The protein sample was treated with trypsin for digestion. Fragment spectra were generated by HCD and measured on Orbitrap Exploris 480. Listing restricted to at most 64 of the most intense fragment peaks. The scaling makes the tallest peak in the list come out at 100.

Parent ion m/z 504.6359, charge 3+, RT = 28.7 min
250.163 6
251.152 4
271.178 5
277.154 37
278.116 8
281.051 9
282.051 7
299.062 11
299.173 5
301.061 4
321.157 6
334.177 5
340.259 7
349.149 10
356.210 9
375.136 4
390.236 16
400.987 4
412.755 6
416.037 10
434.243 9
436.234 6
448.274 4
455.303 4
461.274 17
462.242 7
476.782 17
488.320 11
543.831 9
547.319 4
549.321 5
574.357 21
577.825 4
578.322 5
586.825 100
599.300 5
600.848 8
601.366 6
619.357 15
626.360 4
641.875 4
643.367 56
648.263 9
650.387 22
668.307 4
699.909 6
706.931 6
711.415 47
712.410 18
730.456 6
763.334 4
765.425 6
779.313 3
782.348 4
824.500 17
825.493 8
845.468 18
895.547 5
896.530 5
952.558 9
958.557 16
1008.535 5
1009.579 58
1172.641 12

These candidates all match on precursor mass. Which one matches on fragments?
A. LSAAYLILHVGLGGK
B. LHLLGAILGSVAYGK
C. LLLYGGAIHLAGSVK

Option C.

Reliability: secure, 99%
Fragment ions:
mz,ion
390.24,y4
461.27,y5
574.36,y6
711.42,y7
356.21,y7++
824.50,y8
412.76,y8++
448.27,y9++
952.56,y10
476.78,y10++
1009.58,y11
1172.64,y12
586.83,y12++
643.37,y13++
699.91,y14++
340.26,b3
577.83,y12-H2O++
251.15,int(IH)
277.15,int(LY)
278.12,int(YGG)
299.17,int(GGAI)
334.18,int(LYG)
349.15,int(YGGA)
578.32,y12-H2O++ isotope